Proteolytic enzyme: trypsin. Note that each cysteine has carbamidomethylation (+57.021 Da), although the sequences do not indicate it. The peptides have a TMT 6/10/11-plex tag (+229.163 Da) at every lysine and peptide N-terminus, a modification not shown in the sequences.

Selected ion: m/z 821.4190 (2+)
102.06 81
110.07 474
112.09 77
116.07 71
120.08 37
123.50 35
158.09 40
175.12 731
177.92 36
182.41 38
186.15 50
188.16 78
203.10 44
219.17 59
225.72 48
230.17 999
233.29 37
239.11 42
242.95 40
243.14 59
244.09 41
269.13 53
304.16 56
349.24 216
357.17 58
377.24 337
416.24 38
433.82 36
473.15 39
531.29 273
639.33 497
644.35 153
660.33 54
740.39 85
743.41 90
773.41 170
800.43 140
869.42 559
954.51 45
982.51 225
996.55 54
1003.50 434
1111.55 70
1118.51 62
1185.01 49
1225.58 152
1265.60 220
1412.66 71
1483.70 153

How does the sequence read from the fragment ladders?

The neutral mass is 1640.823 Da for the 2+ precursor at m/z 821.4190.

y-ion ladder, read starting at the C-terminus, from H2O plus a proton (19.018):
y1 175.12: +156.10 = R
y2 304.16: +129.04 = E
y4 531.29: +227.13 = a gap (could be A + R, or L/I + N, or Q + V, in either order)
y5 660.33: +129.04 = E
y6 773.41: +113.08 = L/I
y8 1003.50: +230.09 = a gap (could be E + T, or M + V, in either order)
y10 1265.60: +262.10 = a gap (could be D + F, or M + M, in either order)
Intact peptide (MH+) less the final y ion: 376.23 = F with the terminal +229.16

The b ladder begins at 1.007 (a proton) and is read from the N-terminus:
b1 377.24: +376.23 = F with the terminal +229.16
b3 639.33: +262.09 = a gap (could be D + F, or M + M, in either order)
b4 740.39: +101.06 = T
b5 869.42: +129.03 = E
b6 982.51: +113.09 = L/I
b7 1111.55: +129.04 = E
b8 1225.58: +114.03 = N
Beyond the last b ion, up to the whole peptide (MH+, less water): 398.24 = a stretch of undetermined residues

Across the two ladders, b 1225.58 to the complement of y 304.16: 113.10 = L/I

These singly charged ions give only part of the sequence: F[262.09]TELENLER. L is written for L/I.

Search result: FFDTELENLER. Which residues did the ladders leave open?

FD accounts for the 262.09 gap (calc. 262.095).
Total: 1640.825 Da calculated, 1640.823 Da from the precursor.

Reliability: near certain
Labelled peaks: y(1) at 175.12, y(2) at 304.16, y(4) at 531.29, y(5) at 660.33, y(6) at 773.41, y(8) at 1003.50, y(10) at 1265.60, b(1) at 377.24, b(3) at 639.33, b(4) at 740.39, b(5) at 869.42, b(6) at 982.51, b(7) at 1111.55, b(8) at 1225.58, y(1)-NH3 at 158.09, a(1) at 349.24, a(6) at 954.51, internal EL at 243.14, internal EN at 244.09, internal LEN at 357.17, imm E at 102.06, imm R-NH3 at 112.09, imm F at 120.08, intact tag at 230.17